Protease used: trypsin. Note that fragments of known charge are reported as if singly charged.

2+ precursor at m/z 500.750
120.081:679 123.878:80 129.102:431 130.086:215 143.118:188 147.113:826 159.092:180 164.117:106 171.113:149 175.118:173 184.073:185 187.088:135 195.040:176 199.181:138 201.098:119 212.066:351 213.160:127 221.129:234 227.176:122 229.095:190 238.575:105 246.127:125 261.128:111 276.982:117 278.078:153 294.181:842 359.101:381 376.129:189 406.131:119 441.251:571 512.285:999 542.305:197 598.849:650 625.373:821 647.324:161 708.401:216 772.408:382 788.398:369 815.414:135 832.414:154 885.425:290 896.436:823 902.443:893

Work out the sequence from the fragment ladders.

The precursor at m/z 500.750, charge 2+, has a neutral mass of 999.485 Da.

y series, read from the C-terminus, beginning at water plus a proton (19.018):
y1 147.113: +128.095 = K
y2 294.181: +147.068 = F
y3 441.251: +147.070 = F
y4 512.285: +71.034 = A
y5 625.373: +113.088 = L/I
y6 772.408: +147.035 = M(+15.99)
Mass difference, last y ion to MH+: 228.08 = a mass that would fit M + P, or N + N

For the b series, read from the N-terminus and start from a proton (1.007):
b2 229.095: +228.088 = a mass that would fit M + P, or N + N
b3 376.129: +147.034 = M(+15.99)

From these steps alone: [228.088 Da]M(ox)LAFFK. Read L as L or I.

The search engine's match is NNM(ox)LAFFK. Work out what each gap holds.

- NN: calculated 228.086, observed 228.088
Peptide mass: 999.485 Da (calculated).

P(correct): 0.99
Assigned peaks: 512.285 -> y4, 294.181 -> y2, 147.113 -> y1, 625.373 -> y5, 120.081 -> imm. F, 441.251 -> y3, 129.102 -> y1-18, 772.408 -> y6, 359.101 -> b3-17, 212.066 -> b2-17, 130.086 -> y1-17, 229.095 -> b2, 376.129 -> b3, 201.098 -> a2, 261.128 -> M(ox)L internal